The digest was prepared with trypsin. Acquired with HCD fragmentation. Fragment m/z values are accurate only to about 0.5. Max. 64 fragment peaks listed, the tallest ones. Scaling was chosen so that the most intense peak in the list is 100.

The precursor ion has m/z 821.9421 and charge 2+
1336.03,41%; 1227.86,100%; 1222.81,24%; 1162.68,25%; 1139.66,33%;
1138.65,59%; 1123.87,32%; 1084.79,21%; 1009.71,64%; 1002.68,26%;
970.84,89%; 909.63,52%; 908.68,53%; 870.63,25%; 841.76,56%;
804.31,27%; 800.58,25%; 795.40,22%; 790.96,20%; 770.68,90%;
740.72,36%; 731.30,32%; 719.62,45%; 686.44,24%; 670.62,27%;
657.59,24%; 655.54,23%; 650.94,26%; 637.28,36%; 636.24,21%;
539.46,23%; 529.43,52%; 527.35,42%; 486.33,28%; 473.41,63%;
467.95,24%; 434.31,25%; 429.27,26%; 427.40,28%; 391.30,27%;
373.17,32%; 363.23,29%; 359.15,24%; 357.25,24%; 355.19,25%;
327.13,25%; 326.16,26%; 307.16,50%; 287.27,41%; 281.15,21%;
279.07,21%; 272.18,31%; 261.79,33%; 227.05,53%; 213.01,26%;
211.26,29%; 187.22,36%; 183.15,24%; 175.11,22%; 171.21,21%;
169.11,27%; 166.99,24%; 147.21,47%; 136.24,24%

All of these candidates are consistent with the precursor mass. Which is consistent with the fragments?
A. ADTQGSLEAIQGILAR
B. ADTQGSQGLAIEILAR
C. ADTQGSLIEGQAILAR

Candidate A: ADTQGSLEAIQGILAR.

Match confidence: secure
Peak assignments: y12 1227.86; y7 770.68; y9 970.84; b5 473.41; y8 841.76; y5 529.43; b2 187.22; y6 657.59; b7-H2O 655.54